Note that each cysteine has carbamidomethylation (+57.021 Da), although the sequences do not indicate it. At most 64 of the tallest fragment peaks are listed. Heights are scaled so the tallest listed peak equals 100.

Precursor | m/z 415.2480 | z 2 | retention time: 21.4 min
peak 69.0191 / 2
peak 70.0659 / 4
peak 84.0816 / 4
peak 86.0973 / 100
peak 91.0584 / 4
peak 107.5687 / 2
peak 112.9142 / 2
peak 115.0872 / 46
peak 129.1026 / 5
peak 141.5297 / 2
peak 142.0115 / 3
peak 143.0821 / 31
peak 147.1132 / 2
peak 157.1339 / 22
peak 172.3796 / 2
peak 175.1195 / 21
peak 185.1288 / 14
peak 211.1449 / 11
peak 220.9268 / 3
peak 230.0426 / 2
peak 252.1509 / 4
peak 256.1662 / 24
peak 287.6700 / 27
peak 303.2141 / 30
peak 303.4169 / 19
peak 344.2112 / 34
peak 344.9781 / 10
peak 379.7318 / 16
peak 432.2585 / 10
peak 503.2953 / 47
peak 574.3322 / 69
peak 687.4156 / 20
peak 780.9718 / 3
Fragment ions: 84.0816: Imm-K-NH3, 86.0973: Imm-L/I, 115.0872: a2, 143.0821: b2, 157.1339: int(AL-CO), 175.1195: y1, 185.1288: int(AL), 252.1509: y4 2+, 256.1662: b3, 287.6700: y5 2+, 303.2141: y2, 344.2112: y6 2+, 379.7318: y7 2+, 432.2585: y3, 503.2953: y4, 574.3322: y5, 687.4156: y6
Rank 1: AALAAEKR (prob. 99%)
Molecular formula: C35H64N12O11
Theoretical neutral mass: 828.4818 Da

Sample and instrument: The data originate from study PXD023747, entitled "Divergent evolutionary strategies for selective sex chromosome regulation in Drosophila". organism=Drosophila virilis. Conditions of this sample: treatment: FLAG pull-down of MSL2vir-FLAG; extract: anti-FLAG affinity purification, on-bead tryptic digest. Protein cleavage by trypsin. MS/MS on Q Exactive HF, fragmentation by HCD.